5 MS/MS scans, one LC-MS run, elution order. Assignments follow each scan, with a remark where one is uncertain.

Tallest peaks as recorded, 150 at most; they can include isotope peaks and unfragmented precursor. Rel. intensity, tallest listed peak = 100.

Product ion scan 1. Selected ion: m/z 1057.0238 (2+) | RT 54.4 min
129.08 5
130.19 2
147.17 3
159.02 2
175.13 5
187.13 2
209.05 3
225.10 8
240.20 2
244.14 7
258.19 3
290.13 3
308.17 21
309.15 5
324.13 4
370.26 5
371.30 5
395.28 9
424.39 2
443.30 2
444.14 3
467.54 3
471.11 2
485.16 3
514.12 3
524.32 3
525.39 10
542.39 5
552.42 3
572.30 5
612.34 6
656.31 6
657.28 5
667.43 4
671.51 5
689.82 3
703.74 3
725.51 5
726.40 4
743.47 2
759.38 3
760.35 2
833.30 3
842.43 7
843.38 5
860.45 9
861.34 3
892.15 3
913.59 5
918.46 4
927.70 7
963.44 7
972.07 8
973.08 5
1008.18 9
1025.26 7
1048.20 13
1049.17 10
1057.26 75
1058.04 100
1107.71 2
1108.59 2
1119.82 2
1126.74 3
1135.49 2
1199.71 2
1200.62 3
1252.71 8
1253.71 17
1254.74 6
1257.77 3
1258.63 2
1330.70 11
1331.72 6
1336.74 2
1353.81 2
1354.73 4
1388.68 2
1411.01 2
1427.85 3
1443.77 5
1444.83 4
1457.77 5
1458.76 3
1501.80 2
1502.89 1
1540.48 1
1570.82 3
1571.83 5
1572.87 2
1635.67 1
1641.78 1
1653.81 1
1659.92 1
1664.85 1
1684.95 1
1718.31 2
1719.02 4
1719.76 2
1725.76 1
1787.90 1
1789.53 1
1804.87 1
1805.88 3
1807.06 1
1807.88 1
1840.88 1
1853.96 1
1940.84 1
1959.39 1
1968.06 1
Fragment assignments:
ion	m/z
y1-H2O	129.08
y1	147.17
b3-H2O	290.13
b3	308.17
y3-H2O	370.26
b4	395.28
b5-H2O	524.32
y4	525.39
b5	542.39
y5	612.34
b6	656.31
y6	725.51
b7	759.38
b8-H2O	842.43
b8	860.45
b8 iso1	861.34
y8	913.59
b11	1199.71
y11	1252.71
y12-NH3	1336.74
y12	1353.81
y14	1570.82
y16-NH3	1787.90
y16	1804.87
Sequence: VAHSFNCTPIEGMLSHQLK as its M+1 isotope
Confidence: low
Next best: VAHSFN[+0.9840]CTPIEGMLSHQLK (low)

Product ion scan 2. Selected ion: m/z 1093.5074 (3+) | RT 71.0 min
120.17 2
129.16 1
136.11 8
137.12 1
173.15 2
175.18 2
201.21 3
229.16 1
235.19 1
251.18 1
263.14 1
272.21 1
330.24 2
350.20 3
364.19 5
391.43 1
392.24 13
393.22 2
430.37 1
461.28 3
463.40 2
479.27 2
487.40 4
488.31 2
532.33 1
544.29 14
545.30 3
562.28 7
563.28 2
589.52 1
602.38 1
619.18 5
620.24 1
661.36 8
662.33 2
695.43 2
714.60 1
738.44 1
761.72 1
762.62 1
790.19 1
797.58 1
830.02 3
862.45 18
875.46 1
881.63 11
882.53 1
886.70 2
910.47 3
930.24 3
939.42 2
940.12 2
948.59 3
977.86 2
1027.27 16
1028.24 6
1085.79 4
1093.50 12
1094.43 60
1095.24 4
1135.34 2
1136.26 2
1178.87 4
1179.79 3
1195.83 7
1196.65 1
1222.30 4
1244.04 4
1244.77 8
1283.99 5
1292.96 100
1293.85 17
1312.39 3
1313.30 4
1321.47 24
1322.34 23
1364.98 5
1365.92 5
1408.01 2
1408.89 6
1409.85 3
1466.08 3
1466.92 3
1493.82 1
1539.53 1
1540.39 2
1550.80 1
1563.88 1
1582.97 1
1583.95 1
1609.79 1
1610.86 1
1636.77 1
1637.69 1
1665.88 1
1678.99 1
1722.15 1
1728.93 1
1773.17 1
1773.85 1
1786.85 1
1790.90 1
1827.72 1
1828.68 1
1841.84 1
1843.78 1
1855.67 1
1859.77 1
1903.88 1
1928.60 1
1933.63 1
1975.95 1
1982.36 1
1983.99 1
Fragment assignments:
ion	m/z
immonium F	120.17
immonium Y	136.11
b2	201.21
y17++	930.24
y27+++	939.42
y19++	1027.27
y21++	1135.34
y22++	1178.87
y23++	1222.30
y25++	1321.47
y26++	1364.98
y28++	1466.08
Sequence: LSFDSSPTSSTDGHSSYGLDSGFCTISRLPR as its M+1 isotope
Confidence: very low
Next best: nothing close

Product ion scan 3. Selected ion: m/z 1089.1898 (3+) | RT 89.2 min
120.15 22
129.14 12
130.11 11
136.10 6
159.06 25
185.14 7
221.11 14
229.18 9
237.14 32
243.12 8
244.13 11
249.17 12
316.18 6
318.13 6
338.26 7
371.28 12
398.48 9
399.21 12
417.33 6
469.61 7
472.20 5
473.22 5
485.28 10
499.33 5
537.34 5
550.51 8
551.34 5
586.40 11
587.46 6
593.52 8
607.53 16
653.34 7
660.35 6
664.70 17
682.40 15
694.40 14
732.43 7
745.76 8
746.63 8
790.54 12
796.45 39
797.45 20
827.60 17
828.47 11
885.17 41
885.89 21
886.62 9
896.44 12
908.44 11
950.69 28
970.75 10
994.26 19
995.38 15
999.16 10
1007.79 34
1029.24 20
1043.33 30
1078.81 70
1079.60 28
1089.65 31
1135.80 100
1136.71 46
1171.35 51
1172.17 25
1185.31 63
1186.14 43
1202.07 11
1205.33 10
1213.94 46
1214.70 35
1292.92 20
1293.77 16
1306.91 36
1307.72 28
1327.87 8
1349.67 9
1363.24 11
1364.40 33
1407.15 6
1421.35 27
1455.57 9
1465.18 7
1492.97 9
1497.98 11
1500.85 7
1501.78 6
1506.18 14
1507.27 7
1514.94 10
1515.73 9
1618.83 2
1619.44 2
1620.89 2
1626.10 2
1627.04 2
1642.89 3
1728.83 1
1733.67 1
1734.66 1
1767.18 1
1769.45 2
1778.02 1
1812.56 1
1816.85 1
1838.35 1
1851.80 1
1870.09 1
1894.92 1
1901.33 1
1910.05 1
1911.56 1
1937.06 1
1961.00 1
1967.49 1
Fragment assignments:
ion	m/z
immonium F	120.15
immonium Y	136.10
immonium W	159.06
y2	237.14
y3	338.26
b8++	469.61
b10++	607.53
y6	653.34
b11++	664.70
b6	682.40
b12++	745.76
b20+++	790.54
b13++	827.60
b14++	885.17
y8	896.44
b15++	950.69
b16++	1007.79
b17++	1043.33
b18++	1078.81
b19++	1135.80
b20++	1185.31
b21++ or b10	1213.94
b22++	1306.91
b11	1327.87
y23++	1349.67
b26-NH3++ or b26-H2O++	1506.18
b26++	1514.94
Sequence: LRISPDRVYINYYDMNAANVGWNNSTFA as its M+1 isotope
Confidence: low
Next best: LRISPDRVYINYYDMN[+0.9840]AANVGWNNSTFA (very low); LRISPDRVYINYYDMNAAN[+0.9840]VGWNNSTFA (very low)

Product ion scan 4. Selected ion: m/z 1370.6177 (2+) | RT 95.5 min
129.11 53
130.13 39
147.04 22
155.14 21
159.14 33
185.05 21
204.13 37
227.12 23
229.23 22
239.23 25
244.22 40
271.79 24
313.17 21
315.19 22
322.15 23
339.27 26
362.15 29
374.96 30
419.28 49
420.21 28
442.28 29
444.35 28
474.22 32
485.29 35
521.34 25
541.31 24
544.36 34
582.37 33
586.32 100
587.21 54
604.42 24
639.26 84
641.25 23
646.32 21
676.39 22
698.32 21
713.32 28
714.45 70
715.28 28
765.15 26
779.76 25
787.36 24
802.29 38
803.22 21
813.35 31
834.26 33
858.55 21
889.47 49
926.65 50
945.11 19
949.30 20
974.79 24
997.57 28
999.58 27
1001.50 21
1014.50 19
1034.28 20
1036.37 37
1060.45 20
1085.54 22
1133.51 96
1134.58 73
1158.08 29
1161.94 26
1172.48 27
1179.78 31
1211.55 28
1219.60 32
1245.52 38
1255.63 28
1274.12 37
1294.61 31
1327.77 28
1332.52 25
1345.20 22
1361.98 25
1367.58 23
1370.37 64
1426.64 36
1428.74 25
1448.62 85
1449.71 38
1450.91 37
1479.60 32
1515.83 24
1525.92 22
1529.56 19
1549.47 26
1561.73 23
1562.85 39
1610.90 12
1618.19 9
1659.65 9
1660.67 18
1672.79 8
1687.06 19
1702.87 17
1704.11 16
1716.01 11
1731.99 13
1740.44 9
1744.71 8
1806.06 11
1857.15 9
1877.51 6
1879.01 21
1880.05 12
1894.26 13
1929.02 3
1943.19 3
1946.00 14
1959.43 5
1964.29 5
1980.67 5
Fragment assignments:
ion	m/z
y1-H2O	129.11
y1	147.04
immonium W	159.14
y2	204.13
b3-H2O	339.27
y4	362.15
y5	419.28
b4	444.35
y6	582.37
y7	639.26
y8	802.29
y8 iso1	803.22
y9	889.47
b9	949.30
y10	1036.37
y11	1133.51
y11 iso1	1134.58
y14	1448.62
y14 iso1	1449.71
y15	1561.73
y16-NH3	1672.79
y19	1980.67
Sequence: IGWSLDSCSTQLGEEPFSYGYGGTGK as its M+1 isotope
Confidence: fairly high
Next best: nothing close

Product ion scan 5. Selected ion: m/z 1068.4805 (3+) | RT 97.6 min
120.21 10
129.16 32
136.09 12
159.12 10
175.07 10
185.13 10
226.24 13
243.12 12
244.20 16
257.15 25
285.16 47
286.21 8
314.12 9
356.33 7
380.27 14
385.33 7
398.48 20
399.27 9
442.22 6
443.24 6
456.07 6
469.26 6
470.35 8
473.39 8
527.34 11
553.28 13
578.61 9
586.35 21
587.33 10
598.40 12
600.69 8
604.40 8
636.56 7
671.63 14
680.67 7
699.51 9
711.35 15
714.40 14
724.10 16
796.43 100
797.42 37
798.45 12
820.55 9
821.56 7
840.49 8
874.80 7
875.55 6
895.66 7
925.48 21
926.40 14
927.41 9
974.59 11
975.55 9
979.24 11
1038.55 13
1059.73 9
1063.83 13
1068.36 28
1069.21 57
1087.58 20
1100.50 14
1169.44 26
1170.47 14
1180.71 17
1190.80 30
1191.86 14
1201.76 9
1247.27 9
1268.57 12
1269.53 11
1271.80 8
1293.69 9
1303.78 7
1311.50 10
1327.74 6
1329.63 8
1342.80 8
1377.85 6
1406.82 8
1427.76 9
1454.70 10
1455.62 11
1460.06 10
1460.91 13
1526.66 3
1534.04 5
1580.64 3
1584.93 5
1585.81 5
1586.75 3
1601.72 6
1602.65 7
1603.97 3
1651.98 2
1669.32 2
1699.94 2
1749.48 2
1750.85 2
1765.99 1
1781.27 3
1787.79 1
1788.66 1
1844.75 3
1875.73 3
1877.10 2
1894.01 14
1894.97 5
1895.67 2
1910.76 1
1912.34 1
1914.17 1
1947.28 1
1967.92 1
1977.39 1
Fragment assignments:
ion	m/z
immonium F	120.21
immonium Y	136.09
immonium W	159.12
y1	175.07
y3++	243.12
a2	257.15
b2	285.16
b6++	356.33
b3-H2O	380.27
b4	527.34
b5	598.40
b6	711.35
b7	840.49
b14++	875.55
y11	1169.44
y11 iso1	1170.47
y21++	1247.27
y12	1268.57
y12 iso1	1269.53
y22++	1303.78
y13	1454.70
y13 iso1	1455.62
y25++	1460.06
y14	1601.72
b13	1602.65
y15	1787.79
y15 iso1	1788.66
y16	1844.75
Sequence: HFLEAIENNKYGWFWVCPGGGD[-18.0106]ICM[+15.9949]YR
Confidence: very low
Next best: nothing close

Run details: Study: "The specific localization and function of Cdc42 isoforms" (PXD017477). organism=Homo sapiens. Sample conditions: strain: HEK; material: cell lysate; extract: GFP-Trap immunoprecipitation, on-bead trypsin/LysC digest; time: 2 days after transfection. Enzymatic digestion was performed using trypsin. These are HCD spectra acquired on Orbitrap Fusion. MS2 resolution: low (0.5 m/z tolerance).